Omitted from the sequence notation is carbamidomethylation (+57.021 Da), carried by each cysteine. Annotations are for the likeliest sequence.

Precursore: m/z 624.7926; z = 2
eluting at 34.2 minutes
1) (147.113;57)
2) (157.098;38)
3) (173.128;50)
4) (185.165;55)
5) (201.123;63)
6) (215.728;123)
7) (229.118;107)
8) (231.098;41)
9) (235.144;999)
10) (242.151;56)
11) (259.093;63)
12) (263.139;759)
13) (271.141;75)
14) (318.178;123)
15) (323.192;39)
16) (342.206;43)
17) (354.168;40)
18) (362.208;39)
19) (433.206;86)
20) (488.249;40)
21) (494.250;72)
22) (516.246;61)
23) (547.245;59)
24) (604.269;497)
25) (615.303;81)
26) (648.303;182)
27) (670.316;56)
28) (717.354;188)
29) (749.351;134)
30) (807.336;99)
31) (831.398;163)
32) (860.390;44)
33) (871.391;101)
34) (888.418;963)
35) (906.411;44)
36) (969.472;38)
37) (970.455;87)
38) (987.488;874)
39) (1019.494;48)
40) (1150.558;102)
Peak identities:
y1	147.11
y6	648.30
y7	749.35
b2	259.09
y8-NH3	860.39
b3-H2O	354.17
a2	231.10
Proposed peptide: EELQTPMGESK
Confidence in the match: 0.90
Modified residues: none
Formula: C51H85N13O21S
Theoretical neutral mass: 1247.5704 Da
Bonds covered: 4 of 10
Protein's organism: Bos taurus
Neutral mass: 1247.571 Da

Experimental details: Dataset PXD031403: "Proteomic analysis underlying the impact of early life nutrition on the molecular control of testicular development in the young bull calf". Organism of origin: Bos taurus. Recorded for this sample: material: testes parenchyma. Cleaved with trypsin. Spectra were recorded on Q Exactive using HCD fragmentation.